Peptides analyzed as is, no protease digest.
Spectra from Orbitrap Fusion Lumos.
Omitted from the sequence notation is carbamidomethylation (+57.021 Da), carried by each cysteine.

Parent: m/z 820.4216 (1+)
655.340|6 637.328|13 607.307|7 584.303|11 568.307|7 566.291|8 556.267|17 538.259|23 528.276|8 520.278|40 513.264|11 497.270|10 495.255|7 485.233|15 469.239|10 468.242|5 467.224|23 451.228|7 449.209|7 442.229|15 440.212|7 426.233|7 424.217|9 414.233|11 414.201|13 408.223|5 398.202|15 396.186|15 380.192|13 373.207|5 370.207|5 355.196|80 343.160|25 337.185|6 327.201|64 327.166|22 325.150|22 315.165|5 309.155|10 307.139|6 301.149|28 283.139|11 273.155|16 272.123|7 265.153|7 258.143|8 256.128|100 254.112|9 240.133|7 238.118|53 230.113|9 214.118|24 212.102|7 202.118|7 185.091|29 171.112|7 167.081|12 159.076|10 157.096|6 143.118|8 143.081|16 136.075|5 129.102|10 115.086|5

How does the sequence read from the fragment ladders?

The precursor sits at m/z 820.4216 with charge 1+, so the neutral mass is 819.414 Da.

Start at 19.018 (water plus a proton) and follow the y series from the C-terminus:
y2 265.153: +246.135 = a gap that may be F + V (this step gives no order)
y? 520.278: +255.125 = a stretch of undetermined residues
y? 607.307: +87.029 = S
Last y ion to whole peptide (MH+): 213.11 = a gap that may be G + R, or N + V (this step gives no order)

Beginning at a proton (1.007), read the b ions from the N-terminus:
b2 143.081: +142.074 = a mass that would fit A + A
b3 214.118: +71.037 = A
b4 301.149: +87.031 = S
b5 398.202: +97.053 = P
b6 485.233: +87.031 = S
b7 556.267: +71.034 = A
b8 655.340: +99.073 = V
Remaining mass between the last b ion and MH+ - H2O: 147.07 = F

Together the steps give [gap 142.074]ASPSAVF, with each open stretch written as its mass.

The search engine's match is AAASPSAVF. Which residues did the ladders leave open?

Gap 142.074 -> AA (142.074)
Total: 819.413 Da calculated, 819.414 Da from the precursor.

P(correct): 99%
Peaks accounted for: 115.086 -> a2, 143.081 -> b2, 212.102 -> int(AAS-H2O), 214.118 -> b3, 230.113 -> int(AAS), 238.118 -> int(ASP-H2O), 240.133 -> int(SAV-H2O), 254.112 -> int(SPS-H2O), 256.128 -> int(ASP), 258.143 -> int(SAV), 265.153 -> y2, 272.123 -> int(SPS), 273.155 -> a4, 283.139 -> b4-H2O, 301.149 -> b4, 327.166 -> int(AASP), 343.160 -> int(ASPS), 355.196 -> int(PSAV), 370.207 -> a5, 380.192 -> b5-H2O, 398.202 -> b5, 467.224 -> b6-H2O, 485.233 -> b6, 520.278 -> y5, 528.276 -> a7, 538.259 -> b7-H2O, 556.267 -> b7, 607.307 -> y6, 637.328 -> b8-H2O, 655.340 -> b8